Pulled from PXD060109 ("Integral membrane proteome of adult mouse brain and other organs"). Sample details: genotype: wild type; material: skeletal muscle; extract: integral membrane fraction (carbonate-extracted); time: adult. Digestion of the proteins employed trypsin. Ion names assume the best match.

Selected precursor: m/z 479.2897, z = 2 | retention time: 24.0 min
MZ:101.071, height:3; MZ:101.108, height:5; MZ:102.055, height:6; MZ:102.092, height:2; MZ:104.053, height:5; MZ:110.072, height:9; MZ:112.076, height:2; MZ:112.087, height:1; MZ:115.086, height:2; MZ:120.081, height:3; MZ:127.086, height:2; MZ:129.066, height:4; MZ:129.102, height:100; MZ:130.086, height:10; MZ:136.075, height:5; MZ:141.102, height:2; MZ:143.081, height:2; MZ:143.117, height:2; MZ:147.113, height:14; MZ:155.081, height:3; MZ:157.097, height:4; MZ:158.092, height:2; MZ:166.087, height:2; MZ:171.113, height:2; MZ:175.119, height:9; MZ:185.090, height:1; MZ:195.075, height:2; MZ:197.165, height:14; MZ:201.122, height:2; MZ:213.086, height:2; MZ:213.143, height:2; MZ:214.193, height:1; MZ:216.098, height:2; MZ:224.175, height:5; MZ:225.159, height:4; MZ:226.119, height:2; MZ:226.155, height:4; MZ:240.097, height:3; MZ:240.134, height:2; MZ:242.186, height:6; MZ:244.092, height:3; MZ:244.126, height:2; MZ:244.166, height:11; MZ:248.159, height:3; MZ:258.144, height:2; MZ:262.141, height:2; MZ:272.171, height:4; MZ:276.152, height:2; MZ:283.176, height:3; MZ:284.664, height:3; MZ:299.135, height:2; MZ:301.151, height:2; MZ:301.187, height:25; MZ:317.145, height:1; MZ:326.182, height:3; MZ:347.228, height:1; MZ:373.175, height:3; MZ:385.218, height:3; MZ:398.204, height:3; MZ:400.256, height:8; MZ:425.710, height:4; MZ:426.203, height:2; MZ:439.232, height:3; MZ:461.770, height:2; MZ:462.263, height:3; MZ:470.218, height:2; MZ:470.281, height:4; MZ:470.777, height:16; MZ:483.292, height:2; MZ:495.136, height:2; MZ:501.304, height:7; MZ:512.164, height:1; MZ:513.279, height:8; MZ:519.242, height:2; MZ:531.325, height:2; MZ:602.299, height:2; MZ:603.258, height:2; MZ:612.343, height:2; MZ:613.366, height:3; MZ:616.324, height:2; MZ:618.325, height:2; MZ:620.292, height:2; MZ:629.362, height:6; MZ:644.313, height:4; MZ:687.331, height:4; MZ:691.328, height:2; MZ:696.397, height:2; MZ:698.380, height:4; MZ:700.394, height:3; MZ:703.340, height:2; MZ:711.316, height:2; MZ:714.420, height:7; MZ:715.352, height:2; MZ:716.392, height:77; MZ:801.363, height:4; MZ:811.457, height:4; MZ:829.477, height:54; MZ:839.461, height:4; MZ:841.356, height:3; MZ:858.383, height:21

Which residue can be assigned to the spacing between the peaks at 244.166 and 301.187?
The spacing of 57.021 matches glycine (G), whose residue mass is 57.021.

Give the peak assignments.
101.07 = immonium Q, 101.11 = a1, 127.09 = internal GP-CO, 129.10 = y1-H2O, 130.09 = y1-NH3, 147.11 = y1, 155.08 = internal GP, 157.10 = internal VG, 201.12 = internal LS, 214.19 = a2, 216.10 = internal SQ, 224.18 = b2-H2O, 225.16 = b2-NH3, 226.16 = y2-H2O, 240.13 = internal TVG-H2O, 242.19 = b2, 244.17 = y2, 258.14 = internal TVG, 283.18 = y3-H2O, 299.14 = internal SQT-H2O, 301.19 = y3, 317.15 = internal SQT, 400.26 = y4, 470.28 = precursor-H2O++, 470.78 = precursor-NH3++, 483.29 = y5-H2O, 501.30 = y5, 629.36 = y6, 696.40 = b7-H2O, 698.38 = y7-H2O, 714.42 = b7, 716.39 = y7, 829.48 = y8

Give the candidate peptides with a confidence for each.
KLSQTVGPK
Match probability: 99%

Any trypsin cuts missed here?
1, on the C-terminal side of K1.